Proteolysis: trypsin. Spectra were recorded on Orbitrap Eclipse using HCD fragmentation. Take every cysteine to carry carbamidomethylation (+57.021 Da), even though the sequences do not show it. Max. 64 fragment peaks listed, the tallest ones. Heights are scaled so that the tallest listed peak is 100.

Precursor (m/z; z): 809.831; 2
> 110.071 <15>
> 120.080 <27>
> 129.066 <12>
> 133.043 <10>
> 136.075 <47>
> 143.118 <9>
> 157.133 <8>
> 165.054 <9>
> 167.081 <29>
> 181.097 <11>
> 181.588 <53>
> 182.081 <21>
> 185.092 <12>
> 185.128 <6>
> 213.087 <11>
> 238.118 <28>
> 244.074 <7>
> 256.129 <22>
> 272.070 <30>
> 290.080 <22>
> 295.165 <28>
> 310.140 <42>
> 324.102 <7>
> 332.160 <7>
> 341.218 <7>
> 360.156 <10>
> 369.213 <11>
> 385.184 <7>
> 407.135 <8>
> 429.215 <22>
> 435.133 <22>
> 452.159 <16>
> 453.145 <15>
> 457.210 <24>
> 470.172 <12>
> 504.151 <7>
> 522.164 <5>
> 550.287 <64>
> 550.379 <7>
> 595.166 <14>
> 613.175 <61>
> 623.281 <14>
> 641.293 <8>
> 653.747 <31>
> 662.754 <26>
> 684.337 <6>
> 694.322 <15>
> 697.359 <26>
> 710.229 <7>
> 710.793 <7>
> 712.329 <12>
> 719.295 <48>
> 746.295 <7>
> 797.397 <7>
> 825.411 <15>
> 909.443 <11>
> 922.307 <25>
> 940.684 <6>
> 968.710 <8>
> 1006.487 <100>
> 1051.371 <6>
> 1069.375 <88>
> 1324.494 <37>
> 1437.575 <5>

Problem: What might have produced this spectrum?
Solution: ECYCPPDFPSALY
P(correct): 0.99
Other candidates: nothing close

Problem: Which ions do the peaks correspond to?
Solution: 182.081 y1 +Y, 295.165 y2 +L, 550.287 y5 +PSA, 697.359 y6 +F, 909.443 y8 +PD, 1006.487 y9 +P, 290.080 b2 +EC, 453.145 b3 +Y, 613.175 b4 +C, 710.229 b5 +P, 922.307 b7 +PD, 1069.375 b8 +F, 1324.494 b11 +PSA, 1437.575 b12 +L, 272.070 b2-H2O, 435.133 b3-H2O, 595.166 b4-H2O, 1051.371 b8-H2O, 157.133 int. AL-CO, 167.081 int. PS-H2O, 185.092 int. PS, 185.128 int. AL, 213.087 int. PD, 238.118 int. PSA-H2O, 256.129 int. PSA, 310.140 int. PPD, 324.102 int. CY, 332.160 int. FPS, 360.156 int. PDF, 369.213 int. PSAL, 457.210 int. PPDF, 470.172 int. CPPD, 641.293 int. PPDFPS, 120.080 imm F, 133.043 imm C(cam), 136.075 imm Y

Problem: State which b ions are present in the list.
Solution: b2, b3, b4, b5, b7, b8, b11 and b12.

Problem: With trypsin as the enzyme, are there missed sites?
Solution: The peptide contains none.